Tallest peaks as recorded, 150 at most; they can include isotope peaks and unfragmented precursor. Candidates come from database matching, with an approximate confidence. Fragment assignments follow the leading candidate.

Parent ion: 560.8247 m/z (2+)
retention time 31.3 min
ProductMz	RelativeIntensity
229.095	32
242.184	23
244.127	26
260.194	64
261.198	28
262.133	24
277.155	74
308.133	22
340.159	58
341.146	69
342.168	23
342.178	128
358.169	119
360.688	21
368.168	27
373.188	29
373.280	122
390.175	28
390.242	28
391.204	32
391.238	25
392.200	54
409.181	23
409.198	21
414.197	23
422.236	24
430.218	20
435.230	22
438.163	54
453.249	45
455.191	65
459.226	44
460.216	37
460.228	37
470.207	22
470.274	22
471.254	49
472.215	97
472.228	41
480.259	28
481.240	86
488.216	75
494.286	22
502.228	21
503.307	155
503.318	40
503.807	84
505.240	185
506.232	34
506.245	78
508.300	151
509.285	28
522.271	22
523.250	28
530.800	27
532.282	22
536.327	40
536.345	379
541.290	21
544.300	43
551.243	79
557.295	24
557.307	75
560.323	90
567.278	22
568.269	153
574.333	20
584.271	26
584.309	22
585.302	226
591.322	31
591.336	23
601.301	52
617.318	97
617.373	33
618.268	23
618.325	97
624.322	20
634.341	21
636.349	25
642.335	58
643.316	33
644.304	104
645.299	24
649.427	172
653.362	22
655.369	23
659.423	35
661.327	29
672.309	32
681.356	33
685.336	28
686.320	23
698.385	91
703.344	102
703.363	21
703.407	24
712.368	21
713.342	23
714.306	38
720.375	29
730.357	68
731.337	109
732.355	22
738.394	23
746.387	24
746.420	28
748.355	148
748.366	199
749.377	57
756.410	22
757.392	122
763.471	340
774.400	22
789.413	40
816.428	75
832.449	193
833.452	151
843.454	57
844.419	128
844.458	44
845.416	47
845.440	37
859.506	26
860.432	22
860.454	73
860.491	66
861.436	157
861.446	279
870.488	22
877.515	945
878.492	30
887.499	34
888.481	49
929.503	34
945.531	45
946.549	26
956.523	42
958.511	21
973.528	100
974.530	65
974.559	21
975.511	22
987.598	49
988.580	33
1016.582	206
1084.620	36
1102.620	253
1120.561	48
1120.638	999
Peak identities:
- parent, 1120.638
- y7, 877.515
- y4, 536.345
- y6, 763.471
- b7, 861.446
- b5, 585.302
- b6, 748.366
- int(NNIY), 505.240
- y5, 649.427
- y8++, 503.307
- b5-NH3, 568.269
- a7, 833.452
- int(NNI), 342.178
- b7-NH3, 844.419
- y3, 373.280
- b3, 358.169
- b6-NH3, 731.337
- b4, 472.215
- y8++ isotope, 503.807
- int(NNIY) isotope, 506.245
- a5, 557.307
- int(IY), 277.155
- b3-NH3, 341.146
- b6-H2O, 730.357
- y7-NH3, 860.491
- b4-NH3, 455.191
- y2, 260.194
- b3-H2O, 340.159
- b7-NH3 isotope, 845.416
- b8-H2O, 956.523
- y8-NH3, 988.580
- int(NN), 229.095
- y2 isotope, 261.198
- b2, 244.127
- y2-H2O, 242.184
- int(KNNI), 470.274
Proposed sequence: DKNNIYILK (confidence 0.99)
Calculated mass: 1119.6288 Da; Bond coverage: 7 of 8; From protein: Polyisoprenoid-binding protein (D1632_16935, A0A3M7L5X8); Residues: 111-119; Organism: Chryseobacterium nematophagum; Measured neutral mass: 1119.635 Da; Residues the ladder does not order: L8-K9

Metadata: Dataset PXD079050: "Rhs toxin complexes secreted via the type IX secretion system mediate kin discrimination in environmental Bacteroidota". Biological source: Chryseobacterium nematophagum. For digestion, trypsin was used. Which instrument? timsTOF HT.